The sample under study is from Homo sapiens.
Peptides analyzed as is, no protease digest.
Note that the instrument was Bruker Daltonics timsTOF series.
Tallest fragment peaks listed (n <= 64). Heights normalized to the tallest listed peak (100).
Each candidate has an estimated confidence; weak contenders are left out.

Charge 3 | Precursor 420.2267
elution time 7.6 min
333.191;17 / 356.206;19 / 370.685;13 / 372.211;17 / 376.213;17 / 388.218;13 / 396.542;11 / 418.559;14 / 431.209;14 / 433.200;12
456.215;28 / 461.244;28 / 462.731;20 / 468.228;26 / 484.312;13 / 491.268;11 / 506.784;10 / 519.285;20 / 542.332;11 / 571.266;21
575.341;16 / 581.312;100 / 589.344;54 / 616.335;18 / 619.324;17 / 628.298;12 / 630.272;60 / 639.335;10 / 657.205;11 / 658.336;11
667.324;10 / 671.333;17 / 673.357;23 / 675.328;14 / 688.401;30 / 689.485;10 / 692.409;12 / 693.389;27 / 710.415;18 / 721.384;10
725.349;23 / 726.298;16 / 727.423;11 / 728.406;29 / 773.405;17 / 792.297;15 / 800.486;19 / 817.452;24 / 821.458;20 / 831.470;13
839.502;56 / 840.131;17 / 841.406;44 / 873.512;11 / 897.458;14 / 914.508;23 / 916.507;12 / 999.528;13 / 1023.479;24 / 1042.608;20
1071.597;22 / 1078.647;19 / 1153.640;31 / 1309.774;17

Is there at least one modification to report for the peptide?
Negative.

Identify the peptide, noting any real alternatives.
SEKPEVKQKW
Match confidence: 99%
Alternative assignments: n/a

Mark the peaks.
333.19 y2, 461.24 y3, 519.29 b9-NH3^2, 571.27 b5, 589.34 y4, 688.40 y5, 710.42 PEVKQK internal, 817.45 y6, 897.46 y7-NH3, 914.51 y7, 1042.61 y8, 1153.64 y9-H2O

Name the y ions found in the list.
y2, y3, y4, y5, y6, y7 and y8.